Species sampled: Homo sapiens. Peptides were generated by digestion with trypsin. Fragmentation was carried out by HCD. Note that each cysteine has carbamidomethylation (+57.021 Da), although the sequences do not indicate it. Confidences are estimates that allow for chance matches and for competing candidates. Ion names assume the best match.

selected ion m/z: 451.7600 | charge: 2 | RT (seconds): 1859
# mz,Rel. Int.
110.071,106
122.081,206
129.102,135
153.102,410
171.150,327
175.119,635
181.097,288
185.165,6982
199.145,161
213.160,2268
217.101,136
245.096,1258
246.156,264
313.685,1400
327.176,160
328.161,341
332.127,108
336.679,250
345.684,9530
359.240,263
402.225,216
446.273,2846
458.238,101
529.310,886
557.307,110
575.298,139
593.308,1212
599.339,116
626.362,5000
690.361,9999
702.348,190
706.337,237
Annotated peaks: y1 175.119 | y2 246.156 | y3 359.240 | y4 446.273 | y5 593.308 | y6 690.361 | y6(2+) 345.684 | y7(2+) 402.225 | b2 213.160 | y5-CH4SO 529.310 | y5-H2O 575.298 | y6-CH4SO 626.362 | y6-CH4SO(2+) 313.685 | y6-H2O(2+) 336.679 | a2 185.165 | internal PM[+15.9949]-CO 217.101 | internal PM[+15.9949] 245.096 | internal PM[+15.9949]S 332.127
Top candidate: VLPM[+15.9949]SIAR
Est. probability: 70%
Lower-ranked matches: VIPM[+15.9949]SLAR, probability 25%
I/L variants: identical fragment masses.
Observed mass: 901.505 Da